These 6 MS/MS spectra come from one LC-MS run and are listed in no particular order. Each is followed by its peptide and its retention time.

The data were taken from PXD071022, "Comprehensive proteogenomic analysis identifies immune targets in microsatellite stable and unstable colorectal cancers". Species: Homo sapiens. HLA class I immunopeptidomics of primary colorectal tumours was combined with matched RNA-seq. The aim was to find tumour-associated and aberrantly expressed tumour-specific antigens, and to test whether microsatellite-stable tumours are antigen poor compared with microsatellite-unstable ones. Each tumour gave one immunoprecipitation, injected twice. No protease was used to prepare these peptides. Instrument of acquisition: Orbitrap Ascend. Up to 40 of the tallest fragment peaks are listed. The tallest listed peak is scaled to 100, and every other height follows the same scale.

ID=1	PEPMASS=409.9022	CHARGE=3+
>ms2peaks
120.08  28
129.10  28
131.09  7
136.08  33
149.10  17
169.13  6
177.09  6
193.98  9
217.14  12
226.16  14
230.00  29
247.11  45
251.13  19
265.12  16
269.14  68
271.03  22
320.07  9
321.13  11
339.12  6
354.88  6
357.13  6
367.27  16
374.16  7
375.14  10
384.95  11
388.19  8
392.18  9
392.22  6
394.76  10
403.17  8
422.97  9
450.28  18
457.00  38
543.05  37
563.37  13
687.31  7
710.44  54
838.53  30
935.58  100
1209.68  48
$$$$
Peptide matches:
1. EYPKFLKRF [99%]
Matched peaks:
450.28 y3
563.37 y4
710.44 y5
838.53 y6
935.58 y7
265.12 a2
120.08 immonium F
136.08 immonium Y
RT: 70.2 min

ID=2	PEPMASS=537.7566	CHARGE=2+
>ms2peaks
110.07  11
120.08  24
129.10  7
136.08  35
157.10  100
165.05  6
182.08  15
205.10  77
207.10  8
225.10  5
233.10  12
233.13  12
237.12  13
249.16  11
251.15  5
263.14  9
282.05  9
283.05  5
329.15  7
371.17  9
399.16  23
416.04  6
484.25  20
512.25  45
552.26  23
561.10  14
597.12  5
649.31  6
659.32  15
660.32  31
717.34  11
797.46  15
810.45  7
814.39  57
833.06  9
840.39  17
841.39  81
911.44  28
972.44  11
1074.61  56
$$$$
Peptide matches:
1. YPPGPYHPF [99%]
Matched peaks:
263.14 y2
660.32 y5
717.34 y6
814.39 y7
911.44 y8
512.25 b5
233.13 a2
552.26 internal-PGPYH
649.31 internal-PPGPYH
110.07 immonium H
120.08 immonium F
136.08 immonium Y
RT: 70.2 min

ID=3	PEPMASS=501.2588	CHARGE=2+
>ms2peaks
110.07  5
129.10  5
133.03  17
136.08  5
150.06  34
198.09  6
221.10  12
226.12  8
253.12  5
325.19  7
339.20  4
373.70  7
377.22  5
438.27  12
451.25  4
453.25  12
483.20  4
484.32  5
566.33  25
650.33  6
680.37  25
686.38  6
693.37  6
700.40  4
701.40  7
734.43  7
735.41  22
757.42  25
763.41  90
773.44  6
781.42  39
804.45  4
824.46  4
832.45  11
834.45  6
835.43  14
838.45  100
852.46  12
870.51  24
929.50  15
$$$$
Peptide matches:
1. LPQVQNTAM [95%]
Matched peaks:
150.06 y1
221.10 y2
339.20 b3
438.27 b4
566.33 b5
680.37 b6
781.42 b7
852.46 b8
763.41 b7-H2O
834.45 b8-H2O
835.43 b8-NH3
824.46 a8
226.12 internal-PQ
325.19 internal-PQV
453.25 internal-PQVQ
RT: 56.9 min

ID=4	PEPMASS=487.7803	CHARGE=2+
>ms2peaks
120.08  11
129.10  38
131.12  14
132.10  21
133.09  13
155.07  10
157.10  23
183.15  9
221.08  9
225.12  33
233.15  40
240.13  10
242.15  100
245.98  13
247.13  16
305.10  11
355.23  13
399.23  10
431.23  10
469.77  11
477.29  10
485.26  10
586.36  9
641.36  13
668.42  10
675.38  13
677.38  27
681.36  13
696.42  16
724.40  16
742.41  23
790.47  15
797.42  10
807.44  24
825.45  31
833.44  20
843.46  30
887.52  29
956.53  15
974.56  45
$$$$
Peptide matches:
1. SPIKQSTTL [99%]
Matched peaks:
132.10 y1
233.15 y2
677.38 y6
790.47 y7
887.52 y8
641.36 b6
742.41 b7
843.46 b8
724.40 b7-H2O
825.45 b8-H2O
157.10 a2
RT: 36.8 min

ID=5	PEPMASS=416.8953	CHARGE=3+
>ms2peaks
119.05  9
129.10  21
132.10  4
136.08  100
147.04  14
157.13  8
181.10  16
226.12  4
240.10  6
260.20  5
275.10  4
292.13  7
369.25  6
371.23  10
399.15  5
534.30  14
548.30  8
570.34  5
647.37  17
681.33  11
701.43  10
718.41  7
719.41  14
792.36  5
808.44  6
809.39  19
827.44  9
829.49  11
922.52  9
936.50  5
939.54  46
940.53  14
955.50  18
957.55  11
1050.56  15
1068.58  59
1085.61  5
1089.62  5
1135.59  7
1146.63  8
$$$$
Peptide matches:
1. YQQQGRLDKL [99%]
Matched peaks:
132.10 y1
260.20 y2
701.43 y6
829.49 y7
957.55 y8
1085.61 y9
292.13 b2
939.54 y8-H2O
940.53 y8-NH3
1068.58 y9-NH3
534.30 y9-H2O(2+)
275.10 b2-NH3
136.08 immonium Y
RT: 39.7 min

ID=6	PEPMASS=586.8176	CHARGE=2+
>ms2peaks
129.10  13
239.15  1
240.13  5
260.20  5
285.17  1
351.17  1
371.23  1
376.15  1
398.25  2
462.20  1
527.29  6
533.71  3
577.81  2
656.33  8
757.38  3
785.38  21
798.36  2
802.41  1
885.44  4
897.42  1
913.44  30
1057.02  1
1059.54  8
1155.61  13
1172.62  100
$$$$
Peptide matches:
1. RQLEEEQKL [99%]
Matched peaks:
260.20 y2
285.17 b2
398.25 b3
527.29 b4
656.33 b5
785.38 b6
913.44 b7
371.23 y3-NH3
757.38 a6
885.44 a7
577.81 p-H2O(2+)
1172.62 p
RT: 31.8 min